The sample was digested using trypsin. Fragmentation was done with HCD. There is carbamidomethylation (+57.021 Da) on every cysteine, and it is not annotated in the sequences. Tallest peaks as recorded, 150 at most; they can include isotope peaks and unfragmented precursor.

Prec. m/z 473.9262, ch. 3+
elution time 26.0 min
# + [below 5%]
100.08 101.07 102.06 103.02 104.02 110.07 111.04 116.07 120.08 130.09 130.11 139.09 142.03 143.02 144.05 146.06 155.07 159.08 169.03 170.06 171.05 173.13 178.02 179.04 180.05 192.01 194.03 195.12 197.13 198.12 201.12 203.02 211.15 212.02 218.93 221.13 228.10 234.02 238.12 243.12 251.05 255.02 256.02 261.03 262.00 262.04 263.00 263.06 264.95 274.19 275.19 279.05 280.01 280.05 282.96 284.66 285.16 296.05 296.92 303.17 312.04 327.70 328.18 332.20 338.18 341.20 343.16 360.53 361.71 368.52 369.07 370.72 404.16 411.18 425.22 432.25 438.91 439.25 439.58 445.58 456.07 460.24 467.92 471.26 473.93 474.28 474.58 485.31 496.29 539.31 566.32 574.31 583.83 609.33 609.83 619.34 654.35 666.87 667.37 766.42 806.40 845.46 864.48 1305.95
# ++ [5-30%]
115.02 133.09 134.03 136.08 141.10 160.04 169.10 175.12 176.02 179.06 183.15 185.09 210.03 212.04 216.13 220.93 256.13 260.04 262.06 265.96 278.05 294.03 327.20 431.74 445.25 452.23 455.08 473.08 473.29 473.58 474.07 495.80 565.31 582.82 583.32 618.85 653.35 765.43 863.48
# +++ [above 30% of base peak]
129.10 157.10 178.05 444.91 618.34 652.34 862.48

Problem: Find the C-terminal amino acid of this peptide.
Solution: Residue: arginine (R).

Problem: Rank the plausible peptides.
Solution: {"SPASSKPISINYR": 0.99}

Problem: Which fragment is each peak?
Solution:
| m/z | ion |
|---|---|
| 136.08 | imm. Y |
| 157.10 | a2 |
| 175.12 | y1 |
| 185.09 | b2 |
| 238.12 | b3-H2O |
| 256.13 | b3 |
| 285.16 | internal-SSK-H2O |
| 303.17 | internal-SSK |
| 328.18 | b7++ |
| 338.18 | y2 |
| 343.16 | b4 |
| 431.74 | y7++ |
| 432.25 | y7++ M+1 |
| 444.91 | y12+++ |
| 445.25 | y12+++ M+1 |
| 445.58 | y12+++ M+2 |
| 452.23 | y3 |
| 467.92 | p-H2O+++ |
| 471.26 | internal-PASSK |
| 473.93 | p+++ |
| 495.80 | y8++ |
| 496.29 | y8++ M+1 |
| 539.31 | y9++ |
| 565.31 | y4 |
| 566.32 | y4 M+1 |
| 574.31 | y10-NH3++ |
| 582.82 | y10++ |
| 583.32 | y10++ M+1 |
| 583.83 | y10++ M+2 |
| 609.33 | y11-H2O++ |
| 609.83 | y11-H2O++ M+1 |
| 618.34 | y11++ |
| 618.85 | y11++ M+1 |
| 619.34 | y11++ M+2 |
| 652.34 | y5 |
| 653.35 | y5 M+1 |
| 654.35 | y5 M+2 |
| 666.87 | y12++ |
| 667.37 | y12++ M+1 |
| 765.43 | y6 |
| 845.46 | y7-NH3 |
| 862.48 | y7 |
| 863.48 | y7 M+1 |
| 864.48 | y7 M+2 |